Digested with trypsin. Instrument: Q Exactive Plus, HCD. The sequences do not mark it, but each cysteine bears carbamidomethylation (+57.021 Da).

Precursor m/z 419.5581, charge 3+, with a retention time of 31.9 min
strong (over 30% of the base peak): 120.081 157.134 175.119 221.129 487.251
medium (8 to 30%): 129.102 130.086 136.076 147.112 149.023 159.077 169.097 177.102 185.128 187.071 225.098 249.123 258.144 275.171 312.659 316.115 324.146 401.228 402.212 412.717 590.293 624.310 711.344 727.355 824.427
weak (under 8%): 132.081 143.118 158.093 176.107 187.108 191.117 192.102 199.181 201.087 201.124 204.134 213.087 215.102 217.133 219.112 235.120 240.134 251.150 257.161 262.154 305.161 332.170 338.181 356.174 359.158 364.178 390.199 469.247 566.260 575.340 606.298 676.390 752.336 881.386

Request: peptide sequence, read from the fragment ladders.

The precursor m/z of 419.5581 at charge 3+ translates to a neutral mass of 1255.652 Da.

From the C-terminus, the y series, with water plus one proton (19.018) as its origin:
y1 147.112: +128.094 = K
y2 204.134: +57.022 = G
y3 275.171: +71.037 = A
y4 390.199: +115.028 = D
y5 487.251: +97.052 = P
y6 624.310: +137.059 = H
y7 711.344: +87.034 = S
y8 824.427: +113.083 = L/I
From the last y ion up to MH+: 432.23 = an open gap

Result: <432.23>LSHPDAGK, incomplete where a mass is shown. L = Leu or Ile.

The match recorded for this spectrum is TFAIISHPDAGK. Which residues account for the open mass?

- TFAI: calculated 432.237, observed 432.23
Calculated mass 1255.656 Da; observed 1255.652 Da.

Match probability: 99%
Interpreted peaks:
147.112	y1 +K
204.134	y2 +G
275.171	y3 +A
390.199	y4 +D
487.251	y5 +P
624.310	y6 +H
312.659	y6²⁺
711.344	y7 +S
356.174	y7²⁺
824.427	y8 +I
412.717	y8²⁺
249.123	b2 +TF
129.102	y1-H2O
130.086	y1-NH3
187.108	y2-NH3
257.161	y3-H2O
258.144	y3-NH3
606.298	y6-H2O
221.129	a2
157.134	internal AI-CO
159.077	internal DA-CO
185.128	internal AI
187.071	internal DA
191.117	internal FA-CO
201.124	internal IS
213.087	internal PD
219.112	internal FA
225.098	internal SH
235.120	internal HP
338.181	internal ISH
120.081	imm(F)